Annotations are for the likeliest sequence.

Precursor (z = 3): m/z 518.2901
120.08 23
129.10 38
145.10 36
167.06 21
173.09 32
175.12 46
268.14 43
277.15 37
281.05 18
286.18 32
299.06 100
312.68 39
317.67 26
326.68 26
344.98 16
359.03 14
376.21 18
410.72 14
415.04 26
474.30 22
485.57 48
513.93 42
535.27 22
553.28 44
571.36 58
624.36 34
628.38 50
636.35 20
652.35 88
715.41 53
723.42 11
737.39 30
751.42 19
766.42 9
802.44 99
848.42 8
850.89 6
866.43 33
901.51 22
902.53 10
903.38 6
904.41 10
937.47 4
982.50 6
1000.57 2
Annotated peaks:
ion	m/z
y1	175.12
b5-18^2+	268.14
b5^2+	277.15
y5^2+	286.18
b6-18^2+	317.67
b6^2+	326.68
b7^2+	376.21
b8-18^2+	410.72
y4	474.30
b5-18	535.27
b5	553.28
y5	571.36
a6	624.36
y6	628.38
b6	652.35
y7	715.41
a7	723.42
b7	751.42
y8	802.44
y9	901.51
b10	982.50
Sequence: ARHTSVVSSGPSVLR 99%
Modified residues: none
Formula: C65H113N23O21
Error: +0.2 ppm
Intensity explained: 57%
Cleavages seen: 8 of 14
From protein: Nuclear receptor corepressor 1 (Ncor1, Q60974)
Species: Mus musculus
Observed mass: 1551.848 Da

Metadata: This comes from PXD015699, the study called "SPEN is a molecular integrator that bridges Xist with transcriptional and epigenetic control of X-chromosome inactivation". The material is from Mus musculus. Proteins were proteolysed with trypsin. Instrument: Q Exactive HF-X (fragmentation by HCD).